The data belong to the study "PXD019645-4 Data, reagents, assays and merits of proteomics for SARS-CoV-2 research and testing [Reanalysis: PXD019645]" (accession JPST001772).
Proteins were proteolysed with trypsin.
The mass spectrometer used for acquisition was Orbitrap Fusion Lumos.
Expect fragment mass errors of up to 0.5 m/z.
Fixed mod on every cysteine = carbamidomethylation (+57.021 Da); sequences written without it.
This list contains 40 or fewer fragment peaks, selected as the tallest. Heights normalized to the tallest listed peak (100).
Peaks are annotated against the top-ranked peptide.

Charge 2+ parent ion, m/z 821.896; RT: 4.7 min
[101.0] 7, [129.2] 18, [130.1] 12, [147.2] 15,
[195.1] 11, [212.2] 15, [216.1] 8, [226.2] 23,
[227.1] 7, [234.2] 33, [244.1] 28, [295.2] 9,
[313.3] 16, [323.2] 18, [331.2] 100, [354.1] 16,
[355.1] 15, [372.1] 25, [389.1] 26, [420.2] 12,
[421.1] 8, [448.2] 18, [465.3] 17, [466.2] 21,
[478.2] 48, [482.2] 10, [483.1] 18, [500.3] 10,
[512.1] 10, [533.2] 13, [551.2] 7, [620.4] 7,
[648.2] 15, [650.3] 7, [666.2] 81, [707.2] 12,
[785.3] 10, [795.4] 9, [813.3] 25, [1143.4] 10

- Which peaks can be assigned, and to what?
  147.2 -> y1 +K, 234.2 -> y2 +S, 331.2 -> y3 +P, 478.2 -> y4 +F, 650.3 -> y6 +GD, 707.2 -> y7 +G, 1143.4 -> y13, 244.1 -> b2 +KD, 372.1 -> b3 +Q, 500.3 -> b4 +Q, 129.2 -> y1-H2O, 313.3 -> y3-H2O, 226.2 -> b2-H2O, 354.1 -> b3-H2O, 482.2 -> b4-H2O, 483.1 -> b4-NH3, 101.0 -> a1

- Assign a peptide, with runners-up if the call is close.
  1. KDQQPGPAGGGGDFPSK (confident)

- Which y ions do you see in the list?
  y1, y2, y3, y4, y6, y7 and y13.

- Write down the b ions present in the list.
  b2, b3 and b4.

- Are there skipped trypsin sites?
  1, namely after K1.